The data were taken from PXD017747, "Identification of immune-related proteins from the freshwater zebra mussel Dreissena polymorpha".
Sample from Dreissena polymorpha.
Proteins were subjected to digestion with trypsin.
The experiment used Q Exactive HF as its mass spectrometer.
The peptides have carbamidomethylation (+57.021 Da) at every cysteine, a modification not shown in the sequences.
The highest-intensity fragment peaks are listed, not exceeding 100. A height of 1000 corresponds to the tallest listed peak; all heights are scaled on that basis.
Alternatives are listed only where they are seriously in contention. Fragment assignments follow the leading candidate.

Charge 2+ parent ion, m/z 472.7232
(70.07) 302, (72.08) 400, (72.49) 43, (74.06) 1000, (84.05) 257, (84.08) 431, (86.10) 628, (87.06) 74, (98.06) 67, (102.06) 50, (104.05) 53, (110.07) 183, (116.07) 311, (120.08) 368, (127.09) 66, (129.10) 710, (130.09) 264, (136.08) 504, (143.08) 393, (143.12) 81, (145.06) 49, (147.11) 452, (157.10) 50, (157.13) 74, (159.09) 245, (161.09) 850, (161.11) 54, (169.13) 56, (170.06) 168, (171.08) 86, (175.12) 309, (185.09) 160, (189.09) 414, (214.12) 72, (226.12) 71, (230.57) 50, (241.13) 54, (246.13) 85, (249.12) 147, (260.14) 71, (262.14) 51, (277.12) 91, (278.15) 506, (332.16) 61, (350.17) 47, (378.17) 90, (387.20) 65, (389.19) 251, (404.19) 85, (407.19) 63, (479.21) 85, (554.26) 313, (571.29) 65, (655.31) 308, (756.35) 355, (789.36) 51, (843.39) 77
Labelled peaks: 147.11 y1, 278.15 y2, 407.19 y3, 554.26 y4, 655.31 y5, 756.35 y6, 843.39 y7, 189.09 b2, 129.10 y1-H2O, 130.09 y1-NH3, 260.14 y2-H2O, 389.19 y3-H2O, 171.08 b2-H2O, 74.06 a1, 161.09 a2, 262.14 a3, 249.12 internal TF, 277.12 internal FE, 332.16 internal TTF-H2O, 350.17 internal TTF, 378.17 internal TFE, 479.21 internal TTFE, 84.05 imm. E-H2O, 84.08 imm. K-NH3, 102.06 imm. E, 104.05 imm. M, 120.08 imm. F
Leading candidate: TSTTFEMK
Reliability: 99%
Alternative assignments: none close
Modified residues: none; Calculated monoisotopic mass: 943.4321 Da; Error: -0.2 ppm; Intensity explained: 61%; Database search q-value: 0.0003; Species: Dreissena polymorpha; Order not fixed by the main ion series: none